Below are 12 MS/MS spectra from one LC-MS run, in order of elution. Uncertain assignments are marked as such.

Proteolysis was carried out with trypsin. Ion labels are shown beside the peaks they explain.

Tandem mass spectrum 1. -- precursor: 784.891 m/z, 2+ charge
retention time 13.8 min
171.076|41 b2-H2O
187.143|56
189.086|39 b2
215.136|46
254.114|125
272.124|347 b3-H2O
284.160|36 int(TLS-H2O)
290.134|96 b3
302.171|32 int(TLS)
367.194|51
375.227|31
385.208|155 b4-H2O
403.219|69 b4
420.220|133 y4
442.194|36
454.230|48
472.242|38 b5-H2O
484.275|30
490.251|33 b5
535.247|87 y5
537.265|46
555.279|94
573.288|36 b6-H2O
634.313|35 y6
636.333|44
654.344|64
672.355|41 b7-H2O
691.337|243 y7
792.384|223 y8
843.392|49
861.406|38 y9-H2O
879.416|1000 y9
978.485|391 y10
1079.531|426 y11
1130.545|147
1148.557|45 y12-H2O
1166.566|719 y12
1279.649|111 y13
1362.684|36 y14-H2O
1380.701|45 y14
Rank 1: STTLSTVSTGVDSTGR - 90%
Mods: none
Matched intensity: 84%
Order taken from the database: S1-T2, S13-R16

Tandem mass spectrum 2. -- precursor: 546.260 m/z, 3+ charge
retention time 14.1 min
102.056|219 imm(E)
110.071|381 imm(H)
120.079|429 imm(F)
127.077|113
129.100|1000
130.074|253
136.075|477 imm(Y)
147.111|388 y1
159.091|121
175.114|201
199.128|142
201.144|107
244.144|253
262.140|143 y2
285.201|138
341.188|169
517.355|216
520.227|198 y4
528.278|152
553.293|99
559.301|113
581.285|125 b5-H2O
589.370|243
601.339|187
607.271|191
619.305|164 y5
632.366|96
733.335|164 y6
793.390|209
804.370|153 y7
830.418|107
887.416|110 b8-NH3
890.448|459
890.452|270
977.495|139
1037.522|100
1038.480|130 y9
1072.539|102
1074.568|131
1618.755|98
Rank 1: QLYGHSFANVEEDK - 95%
Mods: none
Matched intensity: 36%
Order taken from the database: Q1-H5, S6-F7

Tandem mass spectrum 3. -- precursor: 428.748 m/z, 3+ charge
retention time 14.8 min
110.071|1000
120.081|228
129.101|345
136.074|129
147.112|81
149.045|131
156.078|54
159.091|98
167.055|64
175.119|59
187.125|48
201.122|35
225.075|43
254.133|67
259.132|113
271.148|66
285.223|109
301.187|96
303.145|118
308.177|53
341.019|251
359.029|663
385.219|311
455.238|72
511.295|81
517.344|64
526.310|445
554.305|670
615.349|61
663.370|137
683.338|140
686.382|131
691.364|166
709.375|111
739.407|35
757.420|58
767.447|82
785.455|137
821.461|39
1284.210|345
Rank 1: no peptide assigned

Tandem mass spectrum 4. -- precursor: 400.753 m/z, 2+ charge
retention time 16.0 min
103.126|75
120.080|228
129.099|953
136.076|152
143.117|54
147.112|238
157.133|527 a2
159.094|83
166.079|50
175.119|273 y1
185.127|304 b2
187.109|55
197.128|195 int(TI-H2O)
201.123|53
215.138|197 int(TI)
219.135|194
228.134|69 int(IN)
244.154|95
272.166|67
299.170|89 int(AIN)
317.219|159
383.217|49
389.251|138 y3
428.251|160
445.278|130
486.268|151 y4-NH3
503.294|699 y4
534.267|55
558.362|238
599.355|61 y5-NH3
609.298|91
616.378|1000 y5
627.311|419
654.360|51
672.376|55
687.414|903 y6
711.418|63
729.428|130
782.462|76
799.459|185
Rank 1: LAINTIR - 90%
Mods: none
Matched intensity: 53%
Order taken from the database: T5-I6

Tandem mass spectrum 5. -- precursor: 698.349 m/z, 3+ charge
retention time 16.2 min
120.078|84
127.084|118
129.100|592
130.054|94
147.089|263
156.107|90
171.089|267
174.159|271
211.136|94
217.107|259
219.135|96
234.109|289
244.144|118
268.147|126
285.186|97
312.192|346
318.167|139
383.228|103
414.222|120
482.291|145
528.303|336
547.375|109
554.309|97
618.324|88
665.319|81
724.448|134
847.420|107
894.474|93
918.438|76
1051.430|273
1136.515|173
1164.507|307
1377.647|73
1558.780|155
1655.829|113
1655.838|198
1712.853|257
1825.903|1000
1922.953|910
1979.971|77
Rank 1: no peptide assigned

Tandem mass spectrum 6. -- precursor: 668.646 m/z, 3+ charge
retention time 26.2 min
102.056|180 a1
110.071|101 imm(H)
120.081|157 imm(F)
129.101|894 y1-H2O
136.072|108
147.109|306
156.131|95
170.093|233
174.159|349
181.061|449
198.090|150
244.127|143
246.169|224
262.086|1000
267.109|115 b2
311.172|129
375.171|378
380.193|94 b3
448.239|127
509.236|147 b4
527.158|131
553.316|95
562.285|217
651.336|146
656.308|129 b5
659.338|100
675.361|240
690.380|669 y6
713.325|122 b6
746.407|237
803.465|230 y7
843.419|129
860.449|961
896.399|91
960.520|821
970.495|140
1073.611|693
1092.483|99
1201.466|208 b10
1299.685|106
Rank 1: EHIEFGEDDEISQQSLK - 90%
Mods: none
Matched intensity: 28%
Order taken from the database: E1-H2, E7-E10, S12-K17
Probable co-eluting peptide: NM[+15.9949]LVNALNSDVK/2 at m/z 667.34, with b2 262.09, b3 375.17, y4 448.24, y5 562.29, y7 746.41, y8 860.45

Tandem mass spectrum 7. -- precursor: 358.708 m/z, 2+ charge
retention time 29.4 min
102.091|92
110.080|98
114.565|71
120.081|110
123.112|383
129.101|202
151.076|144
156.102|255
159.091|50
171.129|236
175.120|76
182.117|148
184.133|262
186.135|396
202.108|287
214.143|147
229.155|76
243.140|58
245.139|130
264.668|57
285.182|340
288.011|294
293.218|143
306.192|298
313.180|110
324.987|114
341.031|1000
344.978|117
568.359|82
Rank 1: no peptide assigned

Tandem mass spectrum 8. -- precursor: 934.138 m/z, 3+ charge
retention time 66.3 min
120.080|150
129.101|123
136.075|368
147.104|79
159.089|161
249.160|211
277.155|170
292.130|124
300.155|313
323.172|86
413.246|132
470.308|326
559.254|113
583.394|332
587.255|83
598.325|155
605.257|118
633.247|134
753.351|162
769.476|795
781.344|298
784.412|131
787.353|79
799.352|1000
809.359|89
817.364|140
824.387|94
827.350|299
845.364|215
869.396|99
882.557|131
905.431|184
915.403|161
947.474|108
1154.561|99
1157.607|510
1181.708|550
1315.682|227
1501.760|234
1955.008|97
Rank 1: unidentified

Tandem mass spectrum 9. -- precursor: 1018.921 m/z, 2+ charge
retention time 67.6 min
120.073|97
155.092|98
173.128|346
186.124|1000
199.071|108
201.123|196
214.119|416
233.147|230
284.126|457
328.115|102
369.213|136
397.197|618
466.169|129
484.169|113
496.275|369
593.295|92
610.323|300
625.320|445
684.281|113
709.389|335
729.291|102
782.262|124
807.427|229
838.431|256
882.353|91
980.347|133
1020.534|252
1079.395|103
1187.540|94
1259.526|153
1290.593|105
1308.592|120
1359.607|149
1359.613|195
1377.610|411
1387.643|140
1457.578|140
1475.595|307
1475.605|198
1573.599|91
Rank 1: none found

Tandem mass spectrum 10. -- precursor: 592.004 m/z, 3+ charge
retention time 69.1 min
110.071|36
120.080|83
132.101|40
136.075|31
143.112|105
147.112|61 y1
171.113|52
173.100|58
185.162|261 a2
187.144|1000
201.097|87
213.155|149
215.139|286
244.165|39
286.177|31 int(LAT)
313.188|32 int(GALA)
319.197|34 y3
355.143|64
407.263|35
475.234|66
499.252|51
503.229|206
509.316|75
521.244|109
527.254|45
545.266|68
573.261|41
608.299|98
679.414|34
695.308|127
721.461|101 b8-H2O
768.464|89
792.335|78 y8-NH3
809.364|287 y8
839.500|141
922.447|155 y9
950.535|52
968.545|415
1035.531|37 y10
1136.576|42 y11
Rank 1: VIIGALATLLNSSSDATK - 90%
Mods: none
Matched intensity: 23%
Order taken from the database: V1-A7, N11-D15, A16-T17
Probable co-eluting peptide: TIEAFLTFIK/2 at m/z 591.84, with b2 215.14, y3 407.26, y6 768.46, y7 839.50, y8 968.55

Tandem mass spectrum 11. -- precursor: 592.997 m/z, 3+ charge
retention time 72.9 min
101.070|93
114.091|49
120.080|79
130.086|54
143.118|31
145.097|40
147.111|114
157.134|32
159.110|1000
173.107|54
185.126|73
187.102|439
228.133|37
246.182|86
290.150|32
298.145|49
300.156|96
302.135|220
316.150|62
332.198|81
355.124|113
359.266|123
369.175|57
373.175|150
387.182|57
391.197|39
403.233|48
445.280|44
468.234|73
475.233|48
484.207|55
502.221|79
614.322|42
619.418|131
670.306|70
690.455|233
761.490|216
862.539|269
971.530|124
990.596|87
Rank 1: no confident match

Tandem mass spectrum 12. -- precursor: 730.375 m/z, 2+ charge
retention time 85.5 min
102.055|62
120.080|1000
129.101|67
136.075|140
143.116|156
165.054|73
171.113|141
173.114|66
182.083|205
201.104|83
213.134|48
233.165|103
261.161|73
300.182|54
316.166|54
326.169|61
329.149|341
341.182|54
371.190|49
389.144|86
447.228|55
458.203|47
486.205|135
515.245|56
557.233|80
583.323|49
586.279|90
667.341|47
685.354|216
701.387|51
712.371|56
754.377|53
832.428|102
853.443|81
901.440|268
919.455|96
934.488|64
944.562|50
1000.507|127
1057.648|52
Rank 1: not identified